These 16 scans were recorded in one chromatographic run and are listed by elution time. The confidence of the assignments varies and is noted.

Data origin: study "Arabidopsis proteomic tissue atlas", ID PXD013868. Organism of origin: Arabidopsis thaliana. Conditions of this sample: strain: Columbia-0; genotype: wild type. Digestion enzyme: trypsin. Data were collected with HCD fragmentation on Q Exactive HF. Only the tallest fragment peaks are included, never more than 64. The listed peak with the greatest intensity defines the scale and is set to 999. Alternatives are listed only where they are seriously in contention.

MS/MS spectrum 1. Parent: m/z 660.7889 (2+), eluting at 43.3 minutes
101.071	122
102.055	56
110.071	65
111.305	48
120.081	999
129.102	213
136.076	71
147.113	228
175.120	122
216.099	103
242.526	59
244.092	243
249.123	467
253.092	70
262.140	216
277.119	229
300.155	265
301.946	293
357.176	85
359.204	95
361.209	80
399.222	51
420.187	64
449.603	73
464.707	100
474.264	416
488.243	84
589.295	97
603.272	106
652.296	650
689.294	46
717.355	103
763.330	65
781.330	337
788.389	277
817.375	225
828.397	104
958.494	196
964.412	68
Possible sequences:
  NELM[+15.9949]DVDEPSR (0.99)
Modified residues: oxidation on M4
Measured neutral mass: 1319.563 Da
Fragment ions:
- 102.055: imm E
- 175.120: y(1)
- 216.099: a(2)
- 244.092: b(2)
- 357.176: b(3)
- 359.204: y(3)
- 488.243: y(4)
- 603.272: y(5)
- 817.375: y(7)
- 964.412: y(8)
Likely interfering peptide: FSQGLAQDPTTR, 2+, precursor 660.83. Ions: b(4) 420.187, y(4) 474.264, y(5) 589.295, y(6) 717.355, y(7) 788.389, y(9) 958.494

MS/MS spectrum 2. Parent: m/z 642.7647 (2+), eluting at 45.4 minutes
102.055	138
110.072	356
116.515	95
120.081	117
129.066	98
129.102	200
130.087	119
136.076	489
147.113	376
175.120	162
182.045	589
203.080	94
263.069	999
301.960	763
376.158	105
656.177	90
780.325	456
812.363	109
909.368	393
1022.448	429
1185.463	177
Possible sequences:
  DM[+15.9949]IENGDDFGR (0.90)
Modified residues: oxidation on M2
Measured neutral mass: 1283.515 Da
Fragment ions:
- 102.055: imm E
- 120.081: imm F
- 175.120: y(1)
- 263.069: b(2)
- 376.158: b(3)
- 780.325: y(7)
- 909.368: y(8)
- 1022.448: y(9)

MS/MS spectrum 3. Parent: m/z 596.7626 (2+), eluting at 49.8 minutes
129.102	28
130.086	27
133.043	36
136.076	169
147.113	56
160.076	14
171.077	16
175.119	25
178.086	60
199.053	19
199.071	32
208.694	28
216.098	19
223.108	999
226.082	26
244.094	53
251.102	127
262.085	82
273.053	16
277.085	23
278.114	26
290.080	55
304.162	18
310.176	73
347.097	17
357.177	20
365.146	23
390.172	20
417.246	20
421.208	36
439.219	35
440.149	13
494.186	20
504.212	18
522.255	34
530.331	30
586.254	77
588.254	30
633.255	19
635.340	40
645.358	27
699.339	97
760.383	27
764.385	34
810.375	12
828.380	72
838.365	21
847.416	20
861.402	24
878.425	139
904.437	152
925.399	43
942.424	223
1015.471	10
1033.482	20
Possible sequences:
  SYNELM[+15.9949]EYK (0.99)
Modified residues: oxidation on M6
Measured neutral mass: 1191.511 Da
Fragment ions:
- 129.102: y(1)-H2O
- 130.086: y(1)-NH3
- 136.076: imm Y
- 147.113: y(1)
- 216.098: NE-CO internal
- 223.108: a(2)
- 226.082: NE-H2O internal
- 244.094: NE internal
- 251.102: b(2)
- 277.085: M[+15.9949]E internal
- 278.114: YN internal
- 310.176: y(2)
- 357.177: NEL internal
- 365.146: b(3)
- 390.172: ELM[+15.9949] internal
- 421.208: y(3)-H2O
- 439.219: y(3)
- 440.149: M[+15.9949]EY internal
- 494.186: b(4)
- 504.212: NELM[+15.9949] internal
- 522.255: y(4)-CH4SO
- 586.254: y(4)
- 588.254: precursor-NH3 2+
- 635.340: y(5)-CH4SO
- 699.339: y(5)
- 764.385: y(6)-CH4SO
- 810.375: y(6)-H2O
- 828.380: y(6)
- 878.425: y(7)-CH4SO
- 925.399: y(7)-NH3
- 942.424: y(7)
Likely interfering peptide: C[+57.0215]EGSDDLLER, 2+, precursor 597.26. Ions: y(1) 175.119, b(2) 290.080, y(2) 304.162, y(3) 417.246, y(4) 530.331, y(5) 645.358, y(6) 760.383, y(7) 847.416, y(8) 904.437, y(9) 1033.482

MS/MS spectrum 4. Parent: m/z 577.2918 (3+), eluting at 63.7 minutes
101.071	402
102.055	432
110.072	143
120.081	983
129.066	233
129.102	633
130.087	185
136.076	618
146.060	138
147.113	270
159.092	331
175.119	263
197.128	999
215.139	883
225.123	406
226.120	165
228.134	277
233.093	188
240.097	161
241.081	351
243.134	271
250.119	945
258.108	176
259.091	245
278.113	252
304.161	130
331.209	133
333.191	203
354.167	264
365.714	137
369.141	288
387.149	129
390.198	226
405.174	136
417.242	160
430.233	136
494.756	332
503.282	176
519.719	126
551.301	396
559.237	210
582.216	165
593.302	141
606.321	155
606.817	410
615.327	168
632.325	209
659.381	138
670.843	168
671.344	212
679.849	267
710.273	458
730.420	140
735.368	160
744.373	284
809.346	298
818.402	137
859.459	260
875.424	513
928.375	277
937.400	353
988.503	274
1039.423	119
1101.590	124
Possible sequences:
  ELEEQLEEANKLER (0.99)
Modified residues: none
Measured neutral mass: 1728.854 Da
Fragment ions:
- 101.071: imm Q
- 102.055: a(1)
- 175.119: y(1)
- 215.139: a(2)
- 225.123: b(2)-H2O
- 243.134: b(2)
- 304.161: y(2)
- 354.167: b(3)-H2O
- 365.714: y(6) 2+
- 369.141: EEQ-H2O internal
- 387.149: EEQ internal
- 417.242: y(3)
- 430.233: y(7) 2+
- 494.756: y(8) 2+
- 551.301: y(9) 2+
- 606.321: y(10)-H2O 2+
- 606.817: y(10)-NH3 2+
- 615.327: y(10) 2+
- 659.381: y(5)
- 670.843: y(11)-H2O 2+
- 671.344: y(11)-H2O 2+ isotope
- 679.849: y(11) 2+
- 730.420: y(6)
- 735.368: y(12)-H2O 2+
- 744.373: y(12) 2+
- 859.459: y(7)
- 988.503: y(8)
- 1101.590: y(9)
Likely interfering peptide: NYGWEINEK, 2+, precursor 576.77. Ions: y(1) 147.113, b(2) 278.113, y(3) 390.198, y(4) 503.282, y(5) 632.325, y(6) 818.402, y(7) 875.424

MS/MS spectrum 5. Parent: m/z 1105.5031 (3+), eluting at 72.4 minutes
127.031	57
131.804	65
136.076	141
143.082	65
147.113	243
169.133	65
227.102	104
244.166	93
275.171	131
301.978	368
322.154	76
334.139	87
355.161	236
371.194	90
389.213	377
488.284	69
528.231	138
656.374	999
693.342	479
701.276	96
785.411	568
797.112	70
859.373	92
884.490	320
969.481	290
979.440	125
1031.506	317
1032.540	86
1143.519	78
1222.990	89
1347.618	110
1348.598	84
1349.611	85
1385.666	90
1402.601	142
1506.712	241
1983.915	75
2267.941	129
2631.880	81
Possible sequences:
  AAIDGC[+57.0215]DGVFHTASPVTDDPEQM[+15.9949]VEPAVNGAK (0.90)
Modified residues: carbamidomethylation on C6 and oxidation on M23
Measured neutral mass: 3313.487 Da
Fragment ions:
- 143.082: b(2)
- 147.113: y(1)
- 227.102: PE internal
- 275.171: y(3)
- 355.161: PEQ internal
- 371.194: b(4)
- 389.213: y(4)
- 488.284: y(5)
- 528.231: PVTDD internal
- 656.374: y(7)
- 693.342: y(13) 2+
- 785.411: y(8)
- 859.373: b(9)
- 884.490: y(9)
- 1031.506: y(10)
- 1385.666: y(13)
- 1402.601: b(14)

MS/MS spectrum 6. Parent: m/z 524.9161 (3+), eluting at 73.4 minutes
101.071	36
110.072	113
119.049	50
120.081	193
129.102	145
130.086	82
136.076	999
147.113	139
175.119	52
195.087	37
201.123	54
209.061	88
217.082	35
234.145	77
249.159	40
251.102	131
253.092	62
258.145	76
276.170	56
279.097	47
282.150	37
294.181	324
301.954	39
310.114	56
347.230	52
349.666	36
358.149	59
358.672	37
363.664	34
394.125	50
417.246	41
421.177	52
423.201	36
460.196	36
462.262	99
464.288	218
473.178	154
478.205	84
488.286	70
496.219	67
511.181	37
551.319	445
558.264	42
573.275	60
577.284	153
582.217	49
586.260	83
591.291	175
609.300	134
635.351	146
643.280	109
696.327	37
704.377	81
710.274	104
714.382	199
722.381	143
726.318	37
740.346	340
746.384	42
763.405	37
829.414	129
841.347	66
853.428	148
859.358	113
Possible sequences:
  YGHDLGTDYSGIFK (0.99)
Modified residues: none
Measured neutral mass: 1571.726 Da
Fragment ions:
- 110.072: imm H
- 120.081: imm F
- 129.102: y(1)-H2O
- 130.086: y(1)-NH3
- 136.076: imm Y
- 147.113: y(1)
- 195.087: GH internal
- 217.082: TD internal
- 251.102: YS internal
- 253.092: HD internal
- 258.145: SGI internal
- 276.170: y(2)-H2O
- 279.097: DY internal
- 294.181: y(2)
- 310.114: GHD internal
- 358.149: b(3)
- 363.664: b(7)-H2O 2+
- 421.177: b(8)-H2O 2+
- 423.201: GHDL internal
- 464.288: y(4)
- 473.178: b(4)
- 551.319: y(5)
- 558.264: a(5)
- 586.260: b(5)
- 643.280: b(6)
- 696.327: y(13)-H2O 2+
- 714.382: y(6)
- 726.318: b(7)-H2O
- 829.414: y(7)
- 841.347: b(8)-H2O
- 859.358: b(8)

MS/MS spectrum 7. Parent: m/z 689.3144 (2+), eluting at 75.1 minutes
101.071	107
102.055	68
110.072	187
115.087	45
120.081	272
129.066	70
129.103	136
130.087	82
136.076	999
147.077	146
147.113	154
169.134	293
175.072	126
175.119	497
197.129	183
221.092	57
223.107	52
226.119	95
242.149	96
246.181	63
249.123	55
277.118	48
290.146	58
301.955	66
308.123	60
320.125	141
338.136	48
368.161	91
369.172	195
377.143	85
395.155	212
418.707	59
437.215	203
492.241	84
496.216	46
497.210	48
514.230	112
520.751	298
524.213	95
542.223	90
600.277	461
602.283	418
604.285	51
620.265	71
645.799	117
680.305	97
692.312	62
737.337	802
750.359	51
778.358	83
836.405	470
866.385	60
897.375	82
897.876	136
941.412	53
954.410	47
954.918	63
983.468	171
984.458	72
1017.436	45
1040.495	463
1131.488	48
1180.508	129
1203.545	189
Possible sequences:
  SSYGFVHYFDR (0.99)
Modified residues: none
Measured neutral mass: 1376.614 Da
Fragment ions:
- 110.072: imm H
- 120.081: imm F
- 136.076: imm Y
- 147.077: a(2)
- 175.072: b(2)
- 175.119: y(1)
- 221.092: YG internal
- 290.146: y(2)
- 308.123: SYG internal
- 320.125: b(3)-H2O
- 338.136: b(3)
- 368.161: YGF internal
- 369.172: y(5) 2+
- 377.143: b(4)-H2O
- 395.155: b(4)
- 418.707: y(6) 2+
- 437.215: y(3)
- 492.241: y(7) 2+
- 514.230: a(5)
- 520.751: y(8) 2+
- 524.213: b(5)-H2O
- 542.223: b(5)
- 600.277: y(4)
- 602.283: y(9) 2+
- 645.799: y(10) 2+
- 680.305: precursor-H2O 2+
- 737.337: y(5)
- 750.359: a(7)
- 778.358: b(7)
- 836.405: y(6)
- 941.412: b(8)
- 983.468: y(7)
- 1040.495: y(8)

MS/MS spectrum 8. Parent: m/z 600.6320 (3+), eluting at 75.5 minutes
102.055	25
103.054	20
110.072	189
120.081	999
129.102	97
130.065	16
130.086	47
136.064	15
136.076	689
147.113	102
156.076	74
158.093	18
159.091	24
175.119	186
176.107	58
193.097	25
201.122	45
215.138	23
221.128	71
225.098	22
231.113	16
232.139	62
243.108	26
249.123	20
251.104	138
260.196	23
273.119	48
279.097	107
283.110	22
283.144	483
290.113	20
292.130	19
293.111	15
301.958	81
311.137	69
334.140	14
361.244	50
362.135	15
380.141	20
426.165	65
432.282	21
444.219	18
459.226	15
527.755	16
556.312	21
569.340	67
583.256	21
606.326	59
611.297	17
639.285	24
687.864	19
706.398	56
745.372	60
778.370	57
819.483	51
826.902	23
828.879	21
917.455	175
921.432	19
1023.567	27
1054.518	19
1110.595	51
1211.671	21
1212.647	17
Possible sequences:
  FYDYTSGFLHHATIK (0.99)
Modified residues: none
Measured neutral mass: 1798.874 Da
Fragment ions:
- 110.072: imm H
- 120.081: imm F
- 129.102: y(1)-H2O
- 130.086: y(1)-NH3
- 136.076: imm Y
- 147.113: y(1)
- 215.138: TI internal
- 251.104: YD-CO internal
- 260.196: y(2)
- 279.097: YD internal
- 283.144: a(2)
- 292.130: SGF internal
- 311.137: b(2)
- 361.244: y(3)
- 426.165: b(3)
- 432.282: y(4)
- 569.340: y(5)
- 606.326: y(11) 2+
- 687.864: y(12) 2+
- 706.398: y(6)
- 745.372: y(13) 2+
- 819.483: y(7)
- 826.902: y(14) 2+
- 1023.567: y(9)
- 1110.595: y(10)
- 1211.671: y(11)

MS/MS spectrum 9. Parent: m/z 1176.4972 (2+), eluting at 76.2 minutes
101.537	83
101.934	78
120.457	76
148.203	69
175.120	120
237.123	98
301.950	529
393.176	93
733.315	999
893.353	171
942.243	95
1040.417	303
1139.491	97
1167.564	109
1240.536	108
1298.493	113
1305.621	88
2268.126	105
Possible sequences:
  TYQESLEGGM[+15.9949]TVFC[+57.0215]PGDDAMK (0.90)
Modified residues: oxidation on M10 and carbamidomethylation on C14
Measured neutral mass: 2350.980 Da
Fragment ions:
- 237.123: a(2)
- 393.176: b(3)
- 733.315: y(7)
- 893.353: y(8)
- 1040.417: y(9)
- 1139.491: y(10)
- 1240.536: y(11)

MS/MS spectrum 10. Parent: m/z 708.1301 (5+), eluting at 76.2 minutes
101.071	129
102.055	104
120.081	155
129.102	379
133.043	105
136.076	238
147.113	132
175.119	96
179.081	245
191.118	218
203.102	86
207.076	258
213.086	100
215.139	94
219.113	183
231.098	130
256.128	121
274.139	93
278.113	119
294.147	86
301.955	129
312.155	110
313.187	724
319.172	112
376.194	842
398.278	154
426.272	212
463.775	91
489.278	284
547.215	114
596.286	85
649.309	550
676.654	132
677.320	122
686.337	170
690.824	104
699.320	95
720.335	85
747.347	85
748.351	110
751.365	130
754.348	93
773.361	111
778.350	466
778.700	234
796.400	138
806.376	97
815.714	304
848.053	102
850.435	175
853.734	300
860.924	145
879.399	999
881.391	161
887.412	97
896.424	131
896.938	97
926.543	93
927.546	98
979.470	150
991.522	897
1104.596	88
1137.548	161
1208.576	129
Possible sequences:
  AFLDVHEQEGSHAGGIHLEMTGQNVTEC[+57.0215]IGGSR (0.90)
Modified residues: carbamidomethylation on C28
Measured neutral mass: 3535.614 Da
Fragment ions:
- 101.071: imm Q
- 102.055: imm E
- 120.081: imm F
- 133.043: imm C(cam)
- 175.119: y(1)
- 191.118: a(2)
- 219.113: b(2)
- 319.172: y(3)
- 376.194: y(4)
- 489.278: y(5)
- 649.309: y(6)
- 676.654: b(19) 3+
- 720.335: b(20) 3+
- 778.350: y(7)
- 815.714: b(23) 3+
- 853.734: b(24) 3+
- 879.399: y(8)

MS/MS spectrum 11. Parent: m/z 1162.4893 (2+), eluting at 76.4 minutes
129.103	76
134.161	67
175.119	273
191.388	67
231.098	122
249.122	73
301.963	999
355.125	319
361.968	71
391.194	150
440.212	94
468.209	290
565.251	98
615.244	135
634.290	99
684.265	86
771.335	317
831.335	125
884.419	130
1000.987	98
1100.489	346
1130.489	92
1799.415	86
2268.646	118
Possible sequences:
  [-17.0265]-QDQIM[+15.9949]SFM[+15.9949]EVSEIHENSER (0.99)
Modified residues: cyclisation to pyroglutamate on the N-terminus, oxidation on M5 and oxidation on M8
Measured neutral mass: 2322.964 Da
Fragment ions:
- 175.119: y(1)
- 355.125: b(3)
- 391.194: y(3)
- 440.212: a(4)
- 468.209: b(4)
- 615.244: b(5)
- 684.265: b(6)-H2O
- 771.335: y(6)
- 831.335: b(7)-H2O
- 884.419: y(7)
- 1100.489: y(9)
- 1130.489: precursor-CH4SO 2+

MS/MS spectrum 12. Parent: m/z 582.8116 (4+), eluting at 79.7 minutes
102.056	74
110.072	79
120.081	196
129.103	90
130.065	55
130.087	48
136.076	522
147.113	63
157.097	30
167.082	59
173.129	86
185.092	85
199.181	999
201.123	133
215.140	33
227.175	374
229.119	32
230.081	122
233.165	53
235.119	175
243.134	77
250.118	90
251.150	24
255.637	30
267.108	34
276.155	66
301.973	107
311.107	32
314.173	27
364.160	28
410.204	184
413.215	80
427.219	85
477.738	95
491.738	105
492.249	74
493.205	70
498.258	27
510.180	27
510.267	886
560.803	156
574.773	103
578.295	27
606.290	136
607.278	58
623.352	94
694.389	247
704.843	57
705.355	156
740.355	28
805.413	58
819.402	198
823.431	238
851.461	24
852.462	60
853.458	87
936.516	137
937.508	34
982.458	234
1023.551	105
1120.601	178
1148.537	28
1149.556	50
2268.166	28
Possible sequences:
  ILPEEHLVNYPSLEAIPHEK (0.99)
Modified residues: none
Measured neutral mass: 2327.217 Da
Fragment ions:
- 102.056: imm E
- 110.072: imm H
- 129.103: y(1)-H2O
- 130.087: y(1)-NH3
- 136.076: imm Y
- 147.113: y(1)
- 157.097: PS-CO internal
- 167.082: PS-H2O internal
- 173.129: SL-CO internal
- 185.092: PS internal
- 199.181: a(2)
- 201.123: SL internal
- 215.140: LE-CO internal
- 227.175: b(2)
- 235.119: PH internal
- 243.134: LE internal
- 251.150: HL internal
- 255.637: y(4) 2+
- 267.108: EH internal
- 276.155: y(2)
- 314.173: LEA internal
- 364.160: PHE internal
- 413.215: y(3)
- 427.219: PSLE internal
- 493.205: PEEH internal
- 498.258: PSLEA internal
- 510.267: y(4)
- 560.803: y(10) 2+
- 606.290: PEEHL internal
- 623.352: y(5)
- 694.389: y(6)
- 705.355: PEEHLV internal
- 805.413: y(7)-H2O
- 823.431: y(7)
- 936.516: y(8)
- 1023.551: y(9)
- 1120.601: y(10)

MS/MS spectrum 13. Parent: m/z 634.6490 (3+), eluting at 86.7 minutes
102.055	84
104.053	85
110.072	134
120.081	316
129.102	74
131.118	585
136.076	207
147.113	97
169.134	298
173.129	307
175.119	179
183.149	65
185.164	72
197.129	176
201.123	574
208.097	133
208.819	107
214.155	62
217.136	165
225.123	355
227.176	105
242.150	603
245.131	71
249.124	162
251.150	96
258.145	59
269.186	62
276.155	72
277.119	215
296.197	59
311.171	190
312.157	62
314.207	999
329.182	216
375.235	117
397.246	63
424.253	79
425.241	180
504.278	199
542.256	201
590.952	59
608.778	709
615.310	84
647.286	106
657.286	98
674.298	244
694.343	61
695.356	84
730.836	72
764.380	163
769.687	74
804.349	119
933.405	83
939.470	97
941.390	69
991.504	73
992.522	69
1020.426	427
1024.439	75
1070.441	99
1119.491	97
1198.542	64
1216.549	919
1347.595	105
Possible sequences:
  LQSILMPVSEFDHEEK (0.99)
Modified residues: none
Measured neutral mass: 1900.925 Da
Fragment ions:
- 102.055: imm E
- 104.053: imm M
- 110.072: imm H
- 120.081: imm F
- 129.102: y(1)-H2O
- 147.113: y(1)
- 169.134: PV-CO internal
- 173.129: SI-CO internal
- 197.129: PV internal
- 201.123: SI internal
- 214.155: a(2)
- 217.136: LM-CO internal
- 225.123: b(2)-NH3
- 227.176: IL internal
- 242.150: b(2)
- 245.131: LM internal
- 249.124: EF-CO internal
- 258.145: y(2)-H2O
- 276.155: y(2)
- 277.119: EF internal
- 296.197: SIL-H2O internal
- 311.171: b(3)-H2O
- 312.157: b(3)-NH3
- 314.207: SIL internal
- 329.182: b(3)
- 424.253: b(4)-H2O
- 425.241: b(4)-NH3
- 542.256: y(4)
- 608.778: y(10) 2+
- 657.286: y(5)
- 674.298: y(11) 2+
- 730.836: y(12) 2+
- 804.349: y(6)
- 1020.426: y(8)
- 1119.491: y(9)
- 1198.542: y(10)-H2O
- 1216.549: y(10)
- 1347.595: y(11)

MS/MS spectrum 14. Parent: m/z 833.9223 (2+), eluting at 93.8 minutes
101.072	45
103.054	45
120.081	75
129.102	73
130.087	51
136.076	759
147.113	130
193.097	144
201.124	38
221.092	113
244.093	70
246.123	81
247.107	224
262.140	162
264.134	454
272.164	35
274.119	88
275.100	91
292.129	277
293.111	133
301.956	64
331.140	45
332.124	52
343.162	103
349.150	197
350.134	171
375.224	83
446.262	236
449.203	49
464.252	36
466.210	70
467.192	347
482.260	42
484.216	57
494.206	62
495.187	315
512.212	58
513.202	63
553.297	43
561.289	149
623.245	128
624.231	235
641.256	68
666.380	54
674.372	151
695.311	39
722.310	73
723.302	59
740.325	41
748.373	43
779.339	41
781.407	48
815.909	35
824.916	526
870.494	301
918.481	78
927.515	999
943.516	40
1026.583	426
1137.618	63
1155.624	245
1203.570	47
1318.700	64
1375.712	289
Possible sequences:
  QYGYEVGPVLDALDK (0.99)
Modified residues: none
Measured neutral mass: 1665.830 Da
Fragment ions:
- 101.072: a(1)
- 129.102: y(1)-H2O
- 130.087: y(1)-NH3
- 136.076: imm Y
- 147.113: y(1)
- 193.097: YG-CO internal
- 221.092: YG internal
- 262.140: y(2)
- 264.134: a(2)
- 274.119: b(2)-H2O
- 275.100: b(2)-NH3
- 292.129: b(2)
- 293.111: YE internal
- 331.140: b(3)-H2O
- 332.124: b(3)-NH3
- 349.150: b(3)
- 350.134: GYE internal
- 375.224: y(3)
- 446.262: y(4)
- 449.203: GYEV internal
- 484.216: a(4)
- 494.206: b(4)-H2O
- 495.187: b(4)-NH3
- 512.212: b(4)
- 513.202: YGYE internal
- 561.289: y(5)
- 623.245: b(5)-H2O
- 624.231: b(5)-NH3
- 641.256: b(5)
- 674.372: y(6)
- 722.310: b(6)-H2O
- 723.302: b(6)-NH3
- 740.325: b(6)
- 779.339: b(7)-H2O
- 824.916: precursor-H2O 2+
- 870.494: y(8)
- 927.515: y(9)
- 1026.583: y(10)
- 1137.618: y(11)-H2O
- 1155.624: y(11)
- 1203.570: b(11)-H2O
- 1318.700: y(12)
- 1375.712: y(13)

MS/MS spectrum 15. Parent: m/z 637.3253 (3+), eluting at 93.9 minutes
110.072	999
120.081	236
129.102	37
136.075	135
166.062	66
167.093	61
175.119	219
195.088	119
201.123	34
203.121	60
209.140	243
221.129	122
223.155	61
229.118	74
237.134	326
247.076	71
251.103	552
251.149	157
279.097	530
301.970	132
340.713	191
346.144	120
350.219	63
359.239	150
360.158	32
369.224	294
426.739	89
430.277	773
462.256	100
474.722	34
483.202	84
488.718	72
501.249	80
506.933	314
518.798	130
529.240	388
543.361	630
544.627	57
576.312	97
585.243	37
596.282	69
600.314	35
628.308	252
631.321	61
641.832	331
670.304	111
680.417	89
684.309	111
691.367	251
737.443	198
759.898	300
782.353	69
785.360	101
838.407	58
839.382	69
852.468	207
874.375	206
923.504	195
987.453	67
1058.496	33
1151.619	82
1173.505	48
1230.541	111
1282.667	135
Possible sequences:
  DYIHVMDLADGHIAALR (0.99)
Modified residues: none
Measured neutral mass: 1908.954 Da
Fragment ions:
- 110.072: imm H
- 136.075: imm Y
- 167.093: GH-CO internal
- 175.119: y(1)
- 195.088: GH internal
- 201.123: DL-CO internal
- 209.140: HV-CO internal
- 223.155: IH-CO internal
- 229.118: DL internal
- 237.134: HV internal
- 247.076: MD internal
- 251.103: a(2)
- 251.149: IH internal
- 279.097: b(2)
- 340.713: y(6) 2+
- 346.144: VMD internal
- 350.219: IHV internal
- 359.239: y(3)
- 360.158: MDL internal
- 369.224: y(7) 2+
- 426.739: y(8) 2+
- 430.277: y(4)
- 462.256: y(9) 2+
- 483.202: HVMD internal
- 501.249: a(4)
- 506.933: y(14) 3+
- 518.798: y(10) 2+
- 529.240: b(4)
- 543.361: y(5)
- 544.627: y(15) 3+
- 576.312: y(11) 2+
- 600.314: a(5)
- 628.308: b(5)
- 631.321: precursor-H2O 3+
- 641.832: y(12) 2+
- 680.417: y(6)
- 684.309: b(12) 2+
- 691.367: y(13) 2+
- 737.443: y(7)
- 759.898: y(14) 2+
- 852.468: y(8)
- 874.375: b(7)
- 923.504: y(9)
- 987.453: b(8)
- 1058.496: b(9)
- 1151.619: y(11)
- 1230.541: b(11)
- 1282.667: y(12)

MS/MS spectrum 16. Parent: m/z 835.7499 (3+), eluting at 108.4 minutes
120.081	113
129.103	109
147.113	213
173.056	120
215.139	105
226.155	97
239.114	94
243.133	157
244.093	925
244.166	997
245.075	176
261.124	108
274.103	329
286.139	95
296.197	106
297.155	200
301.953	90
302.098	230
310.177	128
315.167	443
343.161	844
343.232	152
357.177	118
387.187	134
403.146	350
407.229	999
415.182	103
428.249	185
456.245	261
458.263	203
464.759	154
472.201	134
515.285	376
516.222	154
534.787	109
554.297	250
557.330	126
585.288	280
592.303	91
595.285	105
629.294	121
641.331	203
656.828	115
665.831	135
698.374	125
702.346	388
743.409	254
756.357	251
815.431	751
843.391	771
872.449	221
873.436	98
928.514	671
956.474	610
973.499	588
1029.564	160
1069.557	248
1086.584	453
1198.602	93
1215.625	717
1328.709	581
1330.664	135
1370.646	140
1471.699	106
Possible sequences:
  [+42.0106]-M[+15.9949]LVYQDLLTGDELLSDSFPYK (0.80)
  [+42.0106]-M[+15.9949]LVYQDILTGDELLSDSFPYK (0.05)
Measured neutral mass: 2504.228 Da
Fragment ions (top candidate):
- 120.081: imm F
- 129.103: y(1)-H2O
- 147.113: y(1)
- 274.103: TGD internal
- 302.098: GDE internal
- 310.177: y(2)
- 357.177: QDL internal
- 387.187: LTGD internal
- 403.146: TGDE internal
- 407.229: y(3)
- 415.182: GDEL internal
- 554.297: y(4)
- 641.331: y(5)
- 756.357: y(6)
- 843.391: y(7)
- 956.474: y(8)
- 1069.557: y(9)
- 1198.602: y(10)
- 1370.646: y(12)
- 1471.699: y(13)
Likely interfering peptide: GDAVIEITEWVDVPK, 2+, precursor 835.94. Ions: b(2) 173.056, b(3) 244.093, y(2) 244.166, b(4) 343.161, y(3) 343.232, b(5) 456.245, y(4) 458.263, y(5) 557.330, b(6) 585.288, b(7) 698.374, y(6) 743.409, y(7) 872.449, y(8) 973.499, y(9) 1086.584, y(10) 1215.625, y(11) 1328.709